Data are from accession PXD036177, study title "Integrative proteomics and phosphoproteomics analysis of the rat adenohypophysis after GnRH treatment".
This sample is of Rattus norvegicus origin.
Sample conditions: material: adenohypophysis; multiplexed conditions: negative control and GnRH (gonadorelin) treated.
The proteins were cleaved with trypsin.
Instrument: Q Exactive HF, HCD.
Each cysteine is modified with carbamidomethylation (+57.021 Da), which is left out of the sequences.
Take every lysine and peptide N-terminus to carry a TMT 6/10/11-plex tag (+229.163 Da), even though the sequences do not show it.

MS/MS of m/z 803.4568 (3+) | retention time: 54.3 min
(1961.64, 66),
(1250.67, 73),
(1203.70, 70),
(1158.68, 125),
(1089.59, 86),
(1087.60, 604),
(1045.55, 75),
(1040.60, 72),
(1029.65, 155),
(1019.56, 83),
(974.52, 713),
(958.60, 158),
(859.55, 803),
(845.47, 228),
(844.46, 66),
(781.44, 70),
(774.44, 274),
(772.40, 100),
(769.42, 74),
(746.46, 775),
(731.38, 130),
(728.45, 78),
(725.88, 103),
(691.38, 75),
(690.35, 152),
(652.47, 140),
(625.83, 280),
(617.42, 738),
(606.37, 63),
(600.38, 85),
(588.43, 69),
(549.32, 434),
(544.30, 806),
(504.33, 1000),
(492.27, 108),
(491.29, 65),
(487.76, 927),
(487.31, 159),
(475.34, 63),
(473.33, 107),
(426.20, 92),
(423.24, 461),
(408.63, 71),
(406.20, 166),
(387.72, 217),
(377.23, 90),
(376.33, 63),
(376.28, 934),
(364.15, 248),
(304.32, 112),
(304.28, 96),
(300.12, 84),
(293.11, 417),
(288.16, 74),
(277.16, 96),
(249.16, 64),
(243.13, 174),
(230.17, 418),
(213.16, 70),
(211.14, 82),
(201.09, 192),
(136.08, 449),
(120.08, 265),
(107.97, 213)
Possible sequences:
1) FTAPQAELYEAVLEIQK, 99%
Calculated monoisotopic mass: 2407.3405 Da | Mass error: +3.4 ppm | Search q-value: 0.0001 | Organism: Rattus norvegicus | Order not shown by the fragments: F1-A3, P4-Q5, A11-V12
Assignments: 120.08: imm(F), 136.08: imm(Y), 201.09: internal-AE, 213.16: internal-VL, 230.17: whole tag, 243.13: internal-EL, 249.16: internal-LY-CO, 277.16: internal-LY, 293.11: internal-YE, 364.15: internal-YEA, 376.28: y1, 406.20: internal-ELY, 426.20: internal-PQAE, 487.31: y2-NH3, 504.33: y2, 549.32: b3, 617.42: y3, 728.45: y4-H2O, 746.46: y4, 774.44: b5, 845.47: b6, 859.55: y5, 974.52: b7, 1029.65: y7, 1087.60: b8, 1250.67: b9